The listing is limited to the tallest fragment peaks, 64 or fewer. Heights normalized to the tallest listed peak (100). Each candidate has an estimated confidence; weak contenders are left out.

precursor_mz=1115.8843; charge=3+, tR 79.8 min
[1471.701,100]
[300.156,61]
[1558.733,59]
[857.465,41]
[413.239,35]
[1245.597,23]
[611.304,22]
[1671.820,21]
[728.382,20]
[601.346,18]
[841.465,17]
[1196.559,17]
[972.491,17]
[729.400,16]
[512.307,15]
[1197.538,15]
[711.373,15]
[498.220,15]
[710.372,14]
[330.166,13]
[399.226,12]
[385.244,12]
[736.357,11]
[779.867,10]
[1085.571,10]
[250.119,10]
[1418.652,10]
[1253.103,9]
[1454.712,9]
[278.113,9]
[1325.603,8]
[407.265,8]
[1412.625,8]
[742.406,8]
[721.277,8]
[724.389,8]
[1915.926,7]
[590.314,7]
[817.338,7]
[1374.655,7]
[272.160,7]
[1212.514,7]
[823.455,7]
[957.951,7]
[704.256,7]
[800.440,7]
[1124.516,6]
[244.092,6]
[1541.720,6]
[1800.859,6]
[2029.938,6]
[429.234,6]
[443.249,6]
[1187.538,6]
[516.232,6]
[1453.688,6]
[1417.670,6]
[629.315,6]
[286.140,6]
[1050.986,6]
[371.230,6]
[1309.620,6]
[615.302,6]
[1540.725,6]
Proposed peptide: ADIIVSELLGSFADNELSPEC[Carbamidomethyl]LDGAQH[Carbamidomethyl]FLK
Assignment confidence: probable
Runners-up: n/a
Modified residues: carbamidomethylation on C21 and carbamidomethylation on H27
Molecular formula: C147H229N37O50S
Theoretical neutral mass: 3344.6235 Da
Precursor mass error: +2.3 ppm
Residues whose order the peaks leave open: A1-I3, S6-E7, G10-S11, F28-K30
Fragment ions: 244.092 [internal-NE] | 272.160 [a3] | 286.140 [internal-LDG] | 300.156 [b3] | 330.166 [internal-SEL] | 371.230 [internal-LLGS] | 385.244 [a4] | 407.265 [y3] | 413.239 [b4] | 429.234 [y7++] | 443.249 [internal-SELL] | 512.307 [b5] | 601.346 [y4] | 710.372 [b7-H2O] | 728.382 [b7] | 729.400 [y5] | 736.357 [y12++] | 779.867 [y13++] | 800.440 [y6] | 823.455 [b8-H2O] | 841.465 [b8] | 857.465 [y7] | 957.951 [y16++] | 972.491 [y8] | 1050.986 [y18++] | 1085.571 [y9] | 1124.516 [y19++] | 1187.538 [y21-H2O++] | 1196.559 [y21++] | 1245.597 [y10] | 1253.103 [y22++] | 1309.620 [y23++] | 1374.655 [y11] | 1417.670 [y25++] | 1453.688 [y12-H2O] | 1471.701 [y12] | 1540.725 [y13-H2O] | 1541.720 [y13-NH3] | 1558.733 [y13] | 1671.820 [y14] | 1800.859 [y15] | 2029.938 [y17]

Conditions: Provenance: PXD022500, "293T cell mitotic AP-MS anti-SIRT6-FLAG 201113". Biological source: Homo sapiens. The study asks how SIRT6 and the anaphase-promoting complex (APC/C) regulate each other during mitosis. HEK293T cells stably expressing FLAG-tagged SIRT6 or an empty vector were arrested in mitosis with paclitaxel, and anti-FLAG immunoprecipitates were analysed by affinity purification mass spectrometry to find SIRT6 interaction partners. The sample: strain: HEK293T; material: cells; treatment: paclitaxel (mitotic arrest); time: mitosis; medium: DMEM with 10% fetal bovine serum; extract: anti-FLAG immunoprecipitation, in-gel digest. Cleaved with trypsin. These are HCD spectra acquired on Q Exactive HF.